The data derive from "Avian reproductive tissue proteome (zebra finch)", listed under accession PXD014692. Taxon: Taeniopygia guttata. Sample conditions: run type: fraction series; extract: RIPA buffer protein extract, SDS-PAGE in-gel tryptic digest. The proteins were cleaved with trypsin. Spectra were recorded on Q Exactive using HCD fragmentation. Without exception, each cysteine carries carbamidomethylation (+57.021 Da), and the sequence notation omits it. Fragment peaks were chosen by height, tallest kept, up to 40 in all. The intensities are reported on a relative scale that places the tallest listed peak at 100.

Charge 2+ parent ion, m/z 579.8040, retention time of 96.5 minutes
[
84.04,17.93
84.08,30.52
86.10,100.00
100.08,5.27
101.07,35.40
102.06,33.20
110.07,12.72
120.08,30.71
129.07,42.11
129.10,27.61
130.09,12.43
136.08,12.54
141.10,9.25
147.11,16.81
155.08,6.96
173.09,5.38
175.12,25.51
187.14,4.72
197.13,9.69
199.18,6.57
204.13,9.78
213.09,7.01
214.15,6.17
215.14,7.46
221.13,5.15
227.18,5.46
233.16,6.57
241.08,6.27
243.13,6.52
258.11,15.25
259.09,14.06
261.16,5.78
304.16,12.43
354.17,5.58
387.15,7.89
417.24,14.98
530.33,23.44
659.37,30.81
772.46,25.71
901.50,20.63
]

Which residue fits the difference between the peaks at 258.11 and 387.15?
Spacing 129.04 -> glutamate (E), residue mass 129.04.

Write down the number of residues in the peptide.
10 residues in total.

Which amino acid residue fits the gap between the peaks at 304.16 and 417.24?
A gap of 113.08 fits leucine or isoleucine (L/I), residue mass 113.08.

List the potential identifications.
1) GAEELELLER (confident, 99%)

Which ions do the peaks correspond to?
175.12	y1 +R
304.16	y2 +E
417.24	y3 +L
530.33	y4 +L
659.37	y5 +E
772.46	y6 +L
901.50	y7 +E
129.07	b2 +GA
258.11	b3 +E
387.15	b4 +E
101.07	a2
199.18	internal-LL-CO
215.14	internal-EL-CO
227.18	internal-LL
241.08	internal-EE-H2O
243.13	internal-EL
259.09	internal-EE
84.04	imm(E-H2O)
86.10	imm(L/I)
102.06	imm(E)

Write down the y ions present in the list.
y1, y2, y3, y4, y5, y6 and y7.

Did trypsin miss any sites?
No, none.

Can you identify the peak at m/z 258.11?
At m/z 258.11: b3, corresponding to the first 3 residues (GAE), charge 1+.